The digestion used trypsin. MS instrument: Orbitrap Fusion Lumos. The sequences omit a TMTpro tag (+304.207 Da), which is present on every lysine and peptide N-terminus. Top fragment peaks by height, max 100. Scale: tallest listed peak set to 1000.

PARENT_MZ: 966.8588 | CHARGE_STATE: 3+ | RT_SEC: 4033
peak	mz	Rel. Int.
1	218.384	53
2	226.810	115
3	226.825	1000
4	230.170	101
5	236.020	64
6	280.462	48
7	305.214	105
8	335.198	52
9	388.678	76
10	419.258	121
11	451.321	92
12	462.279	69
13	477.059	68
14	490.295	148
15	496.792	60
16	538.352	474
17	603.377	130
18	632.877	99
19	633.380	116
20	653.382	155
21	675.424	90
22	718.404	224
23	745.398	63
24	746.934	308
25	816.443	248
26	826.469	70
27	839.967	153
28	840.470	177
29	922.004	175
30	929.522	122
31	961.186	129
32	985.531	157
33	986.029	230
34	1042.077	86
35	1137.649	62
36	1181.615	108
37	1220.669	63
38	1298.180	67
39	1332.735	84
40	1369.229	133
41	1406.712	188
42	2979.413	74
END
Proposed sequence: NAIDKNLDGEYQLYDSK (confidence 0.99)
PTMs: only the fixed ones
Calculated mass: 2897.5592 Da
Bonds covered: 12 of 16
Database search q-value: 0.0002
Peaks accounted for:
538.352  y2
746.934  b8^2
816.443  y4
986.029  b12^2+i
718.404  b4
1406.712  y9
840.470  b10^2+i
985.531  b12^2
653.382  y3
839.967  b10^2
490.295  b2
603.377  b3
961.186  precursor-NH3^3
929.522  y5
419.258  b1
633.380  b6^2+i
305.214  intact tag
632.877  b6^2
451.321  y1
1042.077  b13^2